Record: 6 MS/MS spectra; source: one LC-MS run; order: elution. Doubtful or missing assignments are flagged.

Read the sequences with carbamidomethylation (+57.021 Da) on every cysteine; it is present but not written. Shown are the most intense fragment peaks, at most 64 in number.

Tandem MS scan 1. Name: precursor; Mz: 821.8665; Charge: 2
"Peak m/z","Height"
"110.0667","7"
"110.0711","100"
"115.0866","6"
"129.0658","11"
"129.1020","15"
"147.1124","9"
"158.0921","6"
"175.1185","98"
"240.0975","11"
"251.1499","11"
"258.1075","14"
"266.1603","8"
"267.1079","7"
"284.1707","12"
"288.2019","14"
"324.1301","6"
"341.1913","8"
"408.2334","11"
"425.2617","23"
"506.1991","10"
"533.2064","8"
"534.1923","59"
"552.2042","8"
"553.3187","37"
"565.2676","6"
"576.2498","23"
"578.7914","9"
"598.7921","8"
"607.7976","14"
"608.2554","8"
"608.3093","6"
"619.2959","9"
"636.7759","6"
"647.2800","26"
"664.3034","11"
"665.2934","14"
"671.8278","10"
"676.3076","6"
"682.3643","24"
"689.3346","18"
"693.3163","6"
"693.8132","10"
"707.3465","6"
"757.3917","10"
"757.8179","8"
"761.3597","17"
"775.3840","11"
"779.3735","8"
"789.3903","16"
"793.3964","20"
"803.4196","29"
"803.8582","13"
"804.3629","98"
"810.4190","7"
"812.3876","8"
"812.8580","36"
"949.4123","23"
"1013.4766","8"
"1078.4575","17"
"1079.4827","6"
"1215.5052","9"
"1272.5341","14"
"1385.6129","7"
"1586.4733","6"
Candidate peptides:
#1 EQLGHEGYQEMGHK | high, 99%
Calculated mass: 1641.7206 Da
Matched intensity: 30%
Observed mass: 1641.718 Da
Peaks accounted for: 147.11 y1; 284.17 y2; 341.19 y3; 949.41 y8; 1078.46 y9; 1215.51 y10; 608.26 y10++; 1272.53 y11; 636.78 y11++; 1385.61 y12; 693.32 y12++; 258.11 b2; 565.27 b5; 129.10 y1-H2O; 266.16 y2-H2O; 240.10 b2-H2O; 676.31 b6-H2O; 812.86 p-H2O++; 324.13 internal GHE; 110.07 Imm-H; 693.81 y12++ isotope

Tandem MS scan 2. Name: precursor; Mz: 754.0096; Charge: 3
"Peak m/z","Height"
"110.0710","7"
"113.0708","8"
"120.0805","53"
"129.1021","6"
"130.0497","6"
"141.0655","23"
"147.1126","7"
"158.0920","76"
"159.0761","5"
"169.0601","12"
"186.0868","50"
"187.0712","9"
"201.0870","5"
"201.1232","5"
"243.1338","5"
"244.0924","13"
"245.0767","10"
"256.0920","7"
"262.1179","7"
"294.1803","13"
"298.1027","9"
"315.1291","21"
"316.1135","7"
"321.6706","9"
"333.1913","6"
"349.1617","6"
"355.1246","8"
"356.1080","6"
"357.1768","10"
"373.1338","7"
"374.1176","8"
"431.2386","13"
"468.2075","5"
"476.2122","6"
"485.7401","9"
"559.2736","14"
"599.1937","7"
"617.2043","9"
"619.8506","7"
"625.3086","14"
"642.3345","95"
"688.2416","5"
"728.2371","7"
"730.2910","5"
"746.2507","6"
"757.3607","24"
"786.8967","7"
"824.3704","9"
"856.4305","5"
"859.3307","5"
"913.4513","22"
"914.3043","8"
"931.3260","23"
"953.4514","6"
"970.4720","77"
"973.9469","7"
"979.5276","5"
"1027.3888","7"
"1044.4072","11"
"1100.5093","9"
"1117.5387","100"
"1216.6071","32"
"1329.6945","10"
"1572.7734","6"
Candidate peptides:
#1 NAEDEEGGELVFGGVDPNHFK | high, 99%
Calculated mass: 2259.0080 Da
Matched intensity: 86%
Observed mass: 2259.007 Da
Peaks accounted for: 147.11 y1; 294.18 y2; 431.24 y3; 642.33 y5; 321.67 y5++; 757.36 y6; 856.43 y7; 913.45 y8; 970.47 y9; 485.74 y9++; 1117.54 y10; 559.27 y10++; 1216.61 y11; 1329.69 y12; 1572.77 y15; 786.90 y15++; 186.09 b2; 315.13 b3; 688.24 b6; 931.33 b9; 1044.41 b10; 129.10 y1-H2O; 625.31 y5-NH3; 953.45 y9-NH3; 1100.51 y10-NH3; 169.06 b2-NH3; 298.10 b3-NH3; 728.24 b7-NH3; 914.30 b9-NH3; 1027.39 b10-NH3; 158.09 a2; 159.08 internal EG-CO; 187.07 internal EG; 201.09 internal AE; 243.13 internal EL; 244.09 internal EGG; 245.08 internal ED; 262.12 internal FGG; 316.11 internal AED; 349.16 internal PNH; 356.11 internal EDE-H2O; 357.18 internal GGEL; 373.13 internal EEGG; 374.12 internal EDE; 110.07 Imm-H; 120.08 Imm-F

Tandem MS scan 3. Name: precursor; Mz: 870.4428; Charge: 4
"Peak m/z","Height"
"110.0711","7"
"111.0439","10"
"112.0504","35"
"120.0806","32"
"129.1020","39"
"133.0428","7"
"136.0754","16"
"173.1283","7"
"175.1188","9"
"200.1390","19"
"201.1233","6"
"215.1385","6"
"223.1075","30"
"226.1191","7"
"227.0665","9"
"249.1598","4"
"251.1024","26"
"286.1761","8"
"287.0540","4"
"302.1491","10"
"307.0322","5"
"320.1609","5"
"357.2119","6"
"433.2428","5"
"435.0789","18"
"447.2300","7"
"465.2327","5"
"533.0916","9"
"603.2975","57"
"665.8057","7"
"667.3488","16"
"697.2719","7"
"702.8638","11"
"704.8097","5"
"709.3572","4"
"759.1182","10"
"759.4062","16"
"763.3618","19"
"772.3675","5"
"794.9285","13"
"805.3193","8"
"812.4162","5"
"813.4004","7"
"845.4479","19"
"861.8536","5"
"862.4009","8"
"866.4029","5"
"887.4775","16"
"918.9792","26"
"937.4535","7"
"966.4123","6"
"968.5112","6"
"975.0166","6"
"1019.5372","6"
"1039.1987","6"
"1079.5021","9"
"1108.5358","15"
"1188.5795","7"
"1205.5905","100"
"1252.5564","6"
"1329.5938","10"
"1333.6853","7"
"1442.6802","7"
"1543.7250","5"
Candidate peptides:
#1 SYITGYQASKDDITVFTALAKPPSSQYVNASR | high, 99%
Calculated mass: 3477.7416 Da
Matched intensity: 67%
Observed mass: 3477.742 Da
Peaks accounted for: 175.12 y1; 447.23 y4; 709.36 y6; 1108.54 y10; 1205.59 y11; 603.30 y11++; 1333.69 y12; 667.35 y12++; 702.86 y13++; 759.41 y14++; 794.93 y15++; 845.45 y16++; 918.98 y17++; 968.51 y18++; 1039.20 y29+++; 251.10 b2; 465.23 b4; 1329.59 b12; 1442.68 b13; 1543.73 b14; 772.37 b14++; 866.40 b8-H2O; 763.36 b14-H2O++; 937.45 b17-NH3++; 223.11 a2; 173.13 internal TV-CO; 200.14 internal AK; 201.12 internal TV; 215.14 internal IT; 286.18 internal TAL; 302.15 internal FTA-H2O; 320.16 internal FTA; 357.21 internal TALA; 433.24 internal FTAL; 120.08 Imm-F; 136.08 Imm-Y

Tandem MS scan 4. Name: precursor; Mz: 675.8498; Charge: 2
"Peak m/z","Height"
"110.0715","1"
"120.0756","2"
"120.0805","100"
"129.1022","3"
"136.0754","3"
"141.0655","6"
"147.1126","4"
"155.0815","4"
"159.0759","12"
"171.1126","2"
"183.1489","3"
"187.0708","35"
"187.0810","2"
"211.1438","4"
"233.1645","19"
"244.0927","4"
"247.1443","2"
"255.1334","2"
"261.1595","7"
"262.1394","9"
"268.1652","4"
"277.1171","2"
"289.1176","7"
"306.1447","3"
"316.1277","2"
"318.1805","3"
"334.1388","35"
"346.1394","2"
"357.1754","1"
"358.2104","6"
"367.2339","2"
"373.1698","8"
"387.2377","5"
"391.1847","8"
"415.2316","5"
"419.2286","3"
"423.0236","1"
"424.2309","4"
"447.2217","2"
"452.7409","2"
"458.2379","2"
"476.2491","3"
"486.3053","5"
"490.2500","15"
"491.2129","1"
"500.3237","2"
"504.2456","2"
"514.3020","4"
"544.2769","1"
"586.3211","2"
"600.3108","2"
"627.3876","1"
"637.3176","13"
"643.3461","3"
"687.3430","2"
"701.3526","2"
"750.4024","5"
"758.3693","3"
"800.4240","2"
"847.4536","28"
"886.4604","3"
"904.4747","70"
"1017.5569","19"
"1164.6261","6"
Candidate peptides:
#1 GEFLGPLFVEDK | high, 99%
Calculated mass: 1349.6867 Da
Matched intensity: 88%
Observed mass: 1349.685 Da
Peaks accounted for: 147.11 y1; 262.14 y2; 391.18 y3; 490.25 y4; 637.32 y5; 750.40 y6; 847.45 y7; 424.23 y7++; 904.47 y8; 452.74 y8++; 1017.56 y9; 1164.63 y10; 187.07 b2; 334.14 b3; 447.22 b4; 504.25 b5; 129.10 y1-H2O; 373.17 y3-H2O; 886.46 y8-H2O; 316.13 b3-H2O; 159.08 a2; 306.14 a3; 419.23 a4; 476.25 a5; 155.08 internal GP; 171.11 internal LG; 183.15 internal PL-CO; 211.14 internal PL; 233.16 internal FL-CO; 247.14 internal FV; 261.16 internal FL; 268.17 internal LGP; 277.12 internal EF; 318.18 internal FLG; 358.21 internal PLF; 415.23 internal FLGP; 491.21 internal FVED; 586.32 internal PLFVE; 701.35 internal PLFVED; 120.08 Imm-F

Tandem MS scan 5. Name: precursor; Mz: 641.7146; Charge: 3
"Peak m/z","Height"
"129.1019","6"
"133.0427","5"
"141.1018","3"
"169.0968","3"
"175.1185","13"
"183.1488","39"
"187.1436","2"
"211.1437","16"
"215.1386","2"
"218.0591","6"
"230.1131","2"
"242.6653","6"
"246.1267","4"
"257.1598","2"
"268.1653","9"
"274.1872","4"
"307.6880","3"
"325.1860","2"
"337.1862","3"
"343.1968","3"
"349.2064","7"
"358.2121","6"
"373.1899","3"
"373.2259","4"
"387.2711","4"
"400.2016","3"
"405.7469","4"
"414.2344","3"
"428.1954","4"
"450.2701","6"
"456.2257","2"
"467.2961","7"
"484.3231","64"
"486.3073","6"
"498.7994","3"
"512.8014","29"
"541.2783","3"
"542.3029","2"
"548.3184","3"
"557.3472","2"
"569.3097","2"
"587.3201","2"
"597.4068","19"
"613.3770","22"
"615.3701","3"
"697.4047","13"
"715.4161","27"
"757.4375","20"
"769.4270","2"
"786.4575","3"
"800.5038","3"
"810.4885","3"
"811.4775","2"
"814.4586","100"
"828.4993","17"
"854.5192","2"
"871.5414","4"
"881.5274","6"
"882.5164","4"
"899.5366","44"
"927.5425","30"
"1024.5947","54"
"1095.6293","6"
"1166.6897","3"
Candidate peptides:
#1 KLMIQTLAPLGCLPIVR | high, 99%
Calculated mass: 1922.1209 Da
Matched intensity: 91%
Observed mass: 1922.122 Da
Peaks accounted for: 175.12 y1; 274.19 y2; 387.27 y3; 484.32 y4; 242.67 y4++; 597.41 y5; 757.44 y6; 814.46 y7; 927.54 y8; 1024.59 y9; 512.80 y9++; 1095.63 y10; 548.32 y10++; 373.23 b3; 486.31 b4; 307.69 b5++; 715.42 b6; 358.21 b6++; 828.50 b7; 899.54 b8; 450.27 b8++; 498.80 b9++; 1166.69 b11; 257.16 y2-NH3; 467.30 y4-NH3; 697.40 b6-H2O; 349.21 b6-H2O++; 810.49 b7-H2O; 811.48 b7-NH3; 405.75 b7-H2O++; 881.53 b8-H2O; 882.52 b8-NH3; 800.50 a7; 871.54 a8; 141.10 internal AP-CO; 169.10 internal AP; 183.15 internal PL-CO; 187.14 internal TL-CO; 211.14 internal PL; 215.14 internal TL; 218.06 internal GC; 230.11 internal QT; 268.17 internal PLG; 325.19 internal IQT-H2O; 343.20 internal IQT; 373.19 internal MIQ; 414.23 internal QTLA; 428.20 internal PLGC; 541.28 internal PLGCL; 133.04 Imm-C(cam)

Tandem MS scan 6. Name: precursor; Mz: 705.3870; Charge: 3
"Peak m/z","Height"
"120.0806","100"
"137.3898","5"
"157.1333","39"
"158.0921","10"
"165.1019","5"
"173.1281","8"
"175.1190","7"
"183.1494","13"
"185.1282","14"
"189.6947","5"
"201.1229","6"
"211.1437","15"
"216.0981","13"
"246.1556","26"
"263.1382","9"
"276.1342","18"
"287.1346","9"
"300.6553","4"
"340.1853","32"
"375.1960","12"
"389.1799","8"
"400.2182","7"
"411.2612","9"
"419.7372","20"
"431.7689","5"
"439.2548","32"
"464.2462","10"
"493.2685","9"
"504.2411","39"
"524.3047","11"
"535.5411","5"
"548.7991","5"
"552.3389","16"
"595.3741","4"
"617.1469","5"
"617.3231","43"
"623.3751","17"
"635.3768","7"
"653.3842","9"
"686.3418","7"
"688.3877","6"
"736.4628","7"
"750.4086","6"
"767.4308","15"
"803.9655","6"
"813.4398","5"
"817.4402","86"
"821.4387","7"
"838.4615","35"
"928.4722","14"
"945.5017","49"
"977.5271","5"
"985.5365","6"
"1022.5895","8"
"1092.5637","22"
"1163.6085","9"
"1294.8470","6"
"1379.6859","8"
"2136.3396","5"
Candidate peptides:
#1 ALPLEVITNAFQISLEEAR | low, 50%
#2 ALPLEVLTNAFQISLEEAR | low, 50%
Mass alone cannot separate the I and L versions.
Observed mass: 2113.139 Da
Peaks accounted for, taking the likeliest candidate: 175.12 y1; 246.16 y2; 375.20 y3; 504.24 y4; 617.32 y5; 817.44 y7; 945.50 y8; 1092.56 y9; 1163.61 y10; 185.13 b2; 524.30 b5; 623.38 b6; 736.46 b7; 1022.59 b10; 158.09 y1-NH3; 300.66 y5-NH3++; 686.34 y6-H2O; 400.22 y7-H2O++; 928.47 y8-NH3; 464.25 y8-H2O++; 157.13 a2; 173.13 internal IS-CO; 183.15 internal LP-CO; 201.12 internal IS; 211.14 internal LP; 216.10 internal TN; 276.13 internal FQ; 287.13 internal TNA; 340.19 internal PLE; 439.25 internal PLEV; 552.34 internal PLEVI; 653.38 internal PLEVIT; 120.08 Imm-F

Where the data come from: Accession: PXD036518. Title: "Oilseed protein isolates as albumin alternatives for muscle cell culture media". The study tests bulk oilseed protein isolates from rapeseed, cottonseed and soybean as cheap replacements for recombinant albumin in serum-free media for bovine muscle stem cells. The isolates were characterized by shotgun proteomics to relate their protein composition to their function in culture. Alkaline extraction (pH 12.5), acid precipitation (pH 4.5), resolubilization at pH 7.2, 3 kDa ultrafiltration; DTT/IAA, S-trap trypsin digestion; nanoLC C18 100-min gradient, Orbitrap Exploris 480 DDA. Digestion enzyme: trypsin. Instrument and fragmentation method: Orbitrap Exploris 480, HCD.